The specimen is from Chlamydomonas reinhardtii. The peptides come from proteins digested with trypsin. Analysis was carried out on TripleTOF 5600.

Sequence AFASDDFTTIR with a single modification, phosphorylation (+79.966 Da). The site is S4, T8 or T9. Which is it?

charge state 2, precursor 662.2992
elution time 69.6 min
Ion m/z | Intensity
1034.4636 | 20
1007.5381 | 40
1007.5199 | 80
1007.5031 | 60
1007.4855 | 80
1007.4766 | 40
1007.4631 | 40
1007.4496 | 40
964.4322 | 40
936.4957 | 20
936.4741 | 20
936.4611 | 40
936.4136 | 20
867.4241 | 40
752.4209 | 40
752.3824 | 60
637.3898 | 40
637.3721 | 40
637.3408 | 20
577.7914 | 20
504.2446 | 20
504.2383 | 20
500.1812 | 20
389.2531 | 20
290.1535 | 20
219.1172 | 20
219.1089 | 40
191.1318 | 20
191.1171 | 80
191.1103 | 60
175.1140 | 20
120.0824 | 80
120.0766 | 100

Evidence: y5 at 637.3721, y6 at 752.3824 and y7 at 867.4241. Fits S4. Does not fit T8. Judged by y5 at 637.3721, y6 at 752.3824 and y7 at 867.4241, the fit is to S4 and not to T9. Assigned site S4: AFAS(+79.97)DDFTTIR.

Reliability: confident
Peak annotations: 120.0824 (imm(F)); 191.1171 (a2); 219.1089 (b2); 290.1535 (b3); 389.2531 (y3); 504.2446 (y9-H3PO4++); 577.7914 (y10-H3PO4++); 637.3721 (y5); 752.3824 (y6); 867.4241 (y7); 936.4611 (y8-H3PO4); 1007.4766 (y9-H3PO4)